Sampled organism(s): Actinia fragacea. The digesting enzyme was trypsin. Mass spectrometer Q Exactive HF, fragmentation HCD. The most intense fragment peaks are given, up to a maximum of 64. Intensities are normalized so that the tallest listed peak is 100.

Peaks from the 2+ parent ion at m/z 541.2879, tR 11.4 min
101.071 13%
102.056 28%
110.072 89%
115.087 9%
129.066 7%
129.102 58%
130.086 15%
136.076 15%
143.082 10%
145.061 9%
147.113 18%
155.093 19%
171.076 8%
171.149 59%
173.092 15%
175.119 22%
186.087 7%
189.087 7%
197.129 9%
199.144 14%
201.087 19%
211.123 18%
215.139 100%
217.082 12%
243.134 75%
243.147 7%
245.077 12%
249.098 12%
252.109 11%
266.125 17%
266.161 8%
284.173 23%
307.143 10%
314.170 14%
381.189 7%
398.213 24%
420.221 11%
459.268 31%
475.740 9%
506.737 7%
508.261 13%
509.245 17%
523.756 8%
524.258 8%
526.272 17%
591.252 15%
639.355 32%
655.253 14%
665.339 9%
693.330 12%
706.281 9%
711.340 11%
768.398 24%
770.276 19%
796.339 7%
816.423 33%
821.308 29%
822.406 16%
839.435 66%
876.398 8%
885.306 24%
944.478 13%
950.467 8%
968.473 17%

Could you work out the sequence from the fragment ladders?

The neutral mass calculated from the precursor m/z 541.2879 and charge 2+ is 1080.561 Da.

Starting from water plus a proton (19.018), the y series reads from the C-terminus:
y1 147.113: +128.095 = K
y2 284.173: +137.060 = H
y3 398.213: +114.040 = N
y4 526.272: +128.059 = Q
y5 639.355: +113.083 = L/I
y6 768.398: +129.043 = E
y7 839.435: +71.037 = A
y8 968.473: +129.038 = E
The last y ion falls 113.10 short of MH+, which corresponds to L/I

b-ion series, N-terminus onward, starting at 1.007 (a proton):
b2 243.134: +242.127 = perhaps E + L/I, or K + N (order unknown)
b3 314.170: +71.036 = A

Sequence matched: LEAEIQNHK (theoretical mass 1080.556 Da). The steps do not tell L from I, so the letters chosen there are not shown by the ladders.

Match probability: 99%
Fragment assignments:
101.071: Imm-Q
102.056: Imm-E
110.072: Imm-H
129.102: y1-H2O
130.086: y1-NH3
147.113: y1
173.092: int. EA-CO
201.087: int. EA
215.139: a2
243.134: b2
252.109: int. NH
266.161: y2-H2O
284.173: y2
314.170: b3
381.189: y3-NH3
398.213: y3
420.221: y7^2
475.740: y8-H2O^2
508.261: y4-H2O
509.245: y4-NH3
526.272: y4
639.355: y5
768.398: y6
822.406: y7-NH3
839.435: y7
950.467: y8-H2O
968.473: y8